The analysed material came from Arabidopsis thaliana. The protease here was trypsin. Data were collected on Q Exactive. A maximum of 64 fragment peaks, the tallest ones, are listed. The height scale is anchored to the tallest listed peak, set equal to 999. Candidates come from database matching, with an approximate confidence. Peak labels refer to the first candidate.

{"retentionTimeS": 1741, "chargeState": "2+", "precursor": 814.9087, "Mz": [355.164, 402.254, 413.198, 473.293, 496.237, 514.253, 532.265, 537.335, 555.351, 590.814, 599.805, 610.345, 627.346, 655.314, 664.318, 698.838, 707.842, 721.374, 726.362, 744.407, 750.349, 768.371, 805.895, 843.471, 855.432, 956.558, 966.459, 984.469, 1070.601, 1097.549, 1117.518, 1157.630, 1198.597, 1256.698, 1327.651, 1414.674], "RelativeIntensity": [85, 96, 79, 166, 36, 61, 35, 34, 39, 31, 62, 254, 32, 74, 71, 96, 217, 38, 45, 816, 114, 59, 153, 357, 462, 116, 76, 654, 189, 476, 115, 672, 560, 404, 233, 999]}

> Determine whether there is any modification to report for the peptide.
No.

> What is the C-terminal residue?
R, arginine.

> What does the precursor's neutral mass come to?
That works out to 1627.803 Da: (m/z − 1.00728) × 2.

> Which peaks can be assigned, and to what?
413.198 (b4-H2O) | 514.253 (b5-H2O) | 532.265 (b5) | 599.805 (y10 2+) | 610.345 (y5) | 627.346 (b6-H2O) | 655.314 (y11-H2O 2+) | 664.318 (y11 2+) | 698.838 (y12-H2O 2+) | 707.842 (y12 2+) | 805.895 (parent-H2O 2+) | 855.432 (y7) | 966.459 (y8-H2O) | 984.469 (y8) | 1097.549 (y9) | 1198.597 (y10) | 1327.651 (y11) | 1414.674 (y12)

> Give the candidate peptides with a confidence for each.
TLSETLENMHALNR
ID confidence: 99%
Likely also present: GESVVSNLVPVQSASR, charge 2, m/z 814.94; its peaks: 843.471 (y8) | 956.558 (y9) | 1070.601 (y10) | 1157.630 (y11) | 1256.698 (y12)